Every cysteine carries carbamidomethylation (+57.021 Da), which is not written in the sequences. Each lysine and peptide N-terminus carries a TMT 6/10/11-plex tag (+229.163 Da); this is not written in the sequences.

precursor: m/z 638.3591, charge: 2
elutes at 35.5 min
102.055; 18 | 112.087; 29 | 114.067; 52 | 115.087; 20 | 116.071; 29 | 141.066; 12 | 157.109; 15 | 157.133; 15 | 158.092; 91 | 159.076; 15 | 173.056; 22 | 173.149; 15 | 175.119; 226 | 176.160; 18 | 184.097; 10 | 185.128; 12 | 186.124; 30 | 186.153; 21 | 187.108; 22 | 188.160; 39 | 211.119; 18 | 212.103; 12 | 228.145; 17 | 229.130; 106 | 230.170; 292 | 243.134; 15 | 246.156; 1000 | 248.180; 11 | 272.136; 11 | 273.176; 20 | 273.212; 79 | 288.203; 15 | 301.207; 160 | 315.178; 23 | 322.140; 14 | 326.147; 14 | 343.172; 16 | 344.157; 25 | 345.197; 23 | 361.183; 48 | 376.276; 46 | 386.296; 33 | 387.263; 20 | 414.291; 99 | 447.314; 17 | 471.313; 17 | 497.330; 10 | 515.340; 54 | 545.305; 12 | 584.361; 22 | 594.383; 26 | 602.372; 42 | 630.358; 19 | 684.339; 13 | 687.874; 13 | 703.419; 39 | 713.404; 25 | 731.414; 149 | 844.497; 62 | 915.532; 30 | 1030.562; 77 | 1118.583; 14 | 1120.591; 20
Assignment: ALTSELAN(+0.98)AR [almost certain]
Mods: deamidation on N8
Formula: C51[13C]4H95N14[15N]O19
Calculated monoisotopic mass: 1274.7033 Da
Share of listed intensity explained: 81%
Cleavages seen: 9 of 9
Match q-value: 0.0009
Species: Mus musculus
Fragment annotation: 102.055 -> imm(E); 112.087 -> imm(R-NH3); 157.109 -> y1-H2O; 157.133 -> internal LA-CO; 158.092 -> y1-NH3; 175.119 -> y1; 185.128 -> internal LA; 228.145 -> y2-H2O; 229.130 -> y2-NH3; 230.170 -> whole tag; 243.134 -> internal EL; 246.156 -> y2; 273.212 -> a1; 301.207 -> b1; 343.172 -> y3-H2O; 344.157 -> y3-NH3; 361.183 -> y3; 386.296 -> a2; 414.291 -> b2; 497.330 -> b3-H2O; 515.340 -> b3; 545.305 -> y5; 584.361 -> b4-H2O; 602.372 -> b4; 703.419 -> a5; 713.404 -> b5-H2O; 731.414 -> b5; 844.497 -> b6; 915.532 -> b7; 1030.562 -> b8

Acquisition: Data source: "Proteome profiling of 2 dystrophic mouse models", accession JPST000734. Organism of origin: Mus musculus. Sample details: strain: C57BL/6 background; material: tibialis anterior muscle; health: mixed: healthy and Duchenne muscular dystrophy models; time: 80 weeks of age; multiplexed genotypes: wild type, mdx, mdx52 (3 mice each); fraction: IEF fraction 24. Proteolysis was carried out with trypsin. MS/MS on Q Exactive, fragmentation by HCD.